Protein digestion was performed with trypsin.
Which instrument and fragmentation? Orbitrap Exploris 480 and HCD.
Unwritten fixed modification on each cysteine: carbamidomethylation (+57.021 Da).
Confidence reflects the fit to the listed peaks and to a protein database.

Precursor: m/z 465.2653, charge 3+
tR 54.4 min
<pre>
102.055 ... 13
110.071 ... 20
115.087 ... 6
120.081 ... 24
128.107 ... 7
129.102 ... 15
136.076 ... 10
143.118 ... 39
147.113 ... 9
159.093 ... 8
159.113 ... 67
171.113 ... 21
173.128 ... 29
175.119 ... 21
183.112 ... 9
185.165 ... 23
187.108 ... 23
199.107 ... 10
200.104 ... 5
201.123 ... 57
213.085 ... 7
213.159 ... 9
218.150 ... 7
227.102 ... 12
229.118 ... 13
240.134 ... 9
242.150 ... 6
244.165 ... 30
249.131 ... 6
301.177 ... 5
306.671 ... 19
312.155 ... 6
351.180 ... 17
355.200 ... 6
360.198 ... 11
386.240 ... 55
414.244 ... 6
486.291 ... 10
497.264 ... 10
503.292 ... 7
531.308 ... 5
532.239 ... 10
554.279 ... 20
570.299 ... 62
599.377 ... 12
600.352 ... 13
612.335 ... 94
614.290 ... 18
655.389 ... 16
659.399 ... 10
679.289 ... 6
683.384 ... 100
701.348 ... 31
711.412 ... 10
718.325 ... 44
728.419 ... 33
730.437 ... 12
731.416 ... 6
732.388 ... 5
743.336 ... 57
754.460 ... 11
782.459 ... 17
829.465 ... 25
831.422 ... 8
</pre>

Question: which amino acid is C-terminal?
Lysine, symbol K.

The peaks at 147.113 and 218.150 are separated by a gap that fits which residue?
The spacing of 71.037 matches alanine (A), whose residue mass is 71.037.

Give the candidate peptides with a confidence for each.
{"RLNGELVPEPAAK": 0.99}

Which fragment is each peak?
y1: 147.113
y2: 218.150
y4: 386.240
y6: 612.335
y6^2+: 306.671
b5: 570.299
b6: 683.384
b7: 782.459
y1-18: 129.102
y2-17: 201.123
a6: 655.389
a7: 754.460
int. PAA: 240.134
immonium E: 102.055

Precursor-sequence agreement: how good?
The computed m/z is 465.2648; the error is therefore +1.1 ppm.